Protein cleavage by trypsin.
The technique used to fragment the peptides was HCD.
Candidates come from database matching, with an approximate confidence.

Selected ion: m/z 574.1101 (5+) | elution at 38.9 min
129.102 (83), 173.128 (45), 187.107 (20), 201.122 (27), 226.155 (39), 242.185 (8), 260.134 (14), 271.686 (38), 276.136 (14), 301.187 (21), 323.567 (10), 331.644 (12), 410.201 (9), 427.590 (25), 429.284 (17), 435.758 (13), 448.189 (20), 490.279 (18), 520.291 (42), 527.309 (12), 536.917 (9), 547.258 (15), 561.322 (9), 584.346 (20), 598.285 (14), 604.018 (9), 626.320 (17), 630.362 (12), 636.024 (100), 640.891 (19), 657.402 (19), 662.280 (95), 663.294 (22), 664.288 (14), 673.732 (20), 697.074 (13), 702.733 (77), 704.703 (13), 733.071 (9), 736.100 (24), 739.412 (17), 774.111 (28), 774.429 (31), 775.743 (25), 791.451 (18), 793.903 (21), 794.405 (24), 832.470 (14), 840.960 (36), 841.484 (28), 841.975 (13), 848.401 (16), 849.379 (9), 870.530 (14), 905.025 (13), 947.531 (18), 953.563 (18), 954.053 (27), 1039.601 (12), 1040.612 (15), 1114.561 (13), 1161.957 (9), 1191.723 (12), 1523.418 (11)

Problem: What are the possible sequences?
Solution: M[Oxidation]KGDVDVSLPKVEGDLKGPEVDIKGPK
Match confidence: high, 99%

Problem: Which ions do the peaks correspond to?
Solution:
129.10 y1-18
173.13 internal-SL-28
187.11 internal-VS
201.12 internal-SL
226.16 y2-18
242.19 internal-LK
271.69 y5^2+
276.14 b2
301.19 y3
331.64 b6^2+
427.59 y12^3+
429.28 y4
448.19 b4
520.29 y10^2+
547.26 b5
584.35 y11^2+
598.29 b6-64
626.32 internal-PKVEGD
636.02 y18^3+
640.89 y12^2+
657.40 y6
662.28 b6
673.73 y19^3+
702.73 y20^3+
774.11 y22^3+
793.90 b15^2+
794.41 b15^2+ iso1
840.96 y16^2+
905.03 y17^2+